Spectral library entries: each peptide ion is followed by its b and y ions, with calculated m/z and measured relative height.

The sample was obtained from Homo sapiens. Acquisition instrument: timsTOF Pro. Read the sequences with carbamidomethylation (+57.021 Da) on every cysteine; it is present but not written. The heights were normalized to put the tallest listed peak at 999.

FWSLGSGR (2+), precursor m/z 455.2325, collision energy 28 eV
334.155 288 b(2)
376.194 210 y(4)
421.187 331 b(3)
489.278 256 y(5)
576.310 999 y(6)
762.389 267 y(7)

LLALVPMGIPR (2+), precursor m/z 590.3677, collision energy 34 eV
298.213 484 b(3)
510.365 430 b(5)
573.318 443 y(5)
670.370 999 y(6)
769.439 316 y(7)
882.523 203 y(8)
953.560 592 y(9)
1066.644 167 y(10)

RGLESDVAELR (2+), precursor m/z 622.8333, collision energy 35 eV
288.203 999 y(2)
327.214 733 b(3)
417.246 620 y(3)
456.257 483 b(4)
587.351 846 y(5)
658.315 604 b(6)
757.384 508 b(7)
789.410 370 y(7)
828.421 919 b(8)
918.453 790 y(8)
957.464 951 b(9)
1031.537 443 y(9)
1070.548 338 b(10)
1088.558 959 y(10)

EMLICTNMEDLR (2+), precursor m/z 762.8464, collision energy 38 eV
261.090 829 b(2)
288.203 694 y(2)
374.174 999 b(3)
777.356 935 y(6)
878.404 858 y(7)
1038.434 928 y(8)
1151.518 475 y(9)
1264.602 227 y(10)

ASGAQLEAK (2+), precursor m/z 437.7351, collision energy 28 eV
216.098 547 b(3)
347.193 365 y(3)
460.277 921 y(4)
588.335 395 y(5)
659.372 999 y(6)
716.394 873 y(7)
803.426 778 y(8)

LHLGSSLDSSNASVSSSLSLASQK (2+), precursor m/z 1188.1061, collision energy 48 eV
251.150 869 b(2)
433.241 799 y(4)
595.320 999 b(6)
708.404 549 b(7)
823.431 739 b(8)
1007.537 829 y(10)
1106.605 470 y(11)
1182.575 999 b(12)

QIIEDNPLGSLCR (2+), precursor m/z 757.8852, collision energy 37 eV
335.150 188 y(2)
355.234 486 b(3)
448.234 398 y(3)
484.277 999 b(4)
535.266 356 y(4)
592.287 235 y(5)
599.304 366 b(5)
705.371 350 y(6)
713.346 261 b(6)
802.424 727 y(7)
810.399 335 b(7)
916.467 225 y(8)
1031.494 591 y(9)
1160.536 392 y(10)
1273.620 492 y(11)

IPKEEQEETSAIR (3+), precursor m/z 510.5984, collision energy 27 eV
446.272 434 y(4)
547.320 999 y(5)
660.326 819 y(11)^2
676.362 655 y(6)
708.852 500 y(12)^2
805.405 925 y(7)
854.425 328 b(7)
933.464 631 y(8)
983.468 74 b(8)
1062.506 532 y(9)
1191.549 500 y(10)